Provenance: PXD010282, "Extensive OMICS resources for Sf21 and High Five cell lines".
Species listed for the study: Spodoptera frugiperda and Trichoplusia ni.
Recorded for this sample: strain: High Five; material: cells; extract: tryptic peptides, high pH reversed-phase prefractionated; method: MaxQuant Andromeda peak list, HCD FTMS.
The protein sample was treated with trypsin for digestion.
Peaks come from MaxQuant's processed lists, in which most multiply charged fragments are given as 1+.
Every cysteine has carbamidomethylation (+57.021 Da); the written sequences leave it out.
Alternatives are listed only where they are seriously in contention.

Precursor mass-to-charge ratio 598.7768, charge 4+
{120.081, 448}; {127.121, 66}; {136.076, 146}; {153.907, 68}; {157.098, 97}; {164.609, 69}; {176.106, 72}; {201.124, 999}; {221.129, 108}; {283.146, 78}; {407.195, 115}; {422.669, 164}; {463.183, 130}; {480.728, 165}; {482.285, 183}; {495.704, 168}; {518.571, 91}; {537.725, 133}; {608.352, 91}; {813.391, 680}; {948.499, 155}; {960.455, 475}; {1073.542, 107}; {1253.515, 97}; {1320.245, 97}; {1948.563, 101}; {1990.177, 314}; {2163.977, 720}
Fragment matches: 201.124 -> a(2), 2163.977 -> y(18), 813.391 -> y(7), 960.455 -> y(8), 120.081 -> imm. F, 482.285 -> y(4), 480.728 -> y(8)++, 136.076 -> imm. Y, 463.183 -> int(PSYD), 407.195 -> y(7)++, 1073.542 -> y(9)
Possible peptides:
1. DLPSYDEHNFTLFN(+0.98)TDHGIR (confidence 0.85)
PTMs: deamidation on N14
Chemical formula: C106H150N28O36
Share of listed intensity explained: 68%
Bond coverage: 5 of 19
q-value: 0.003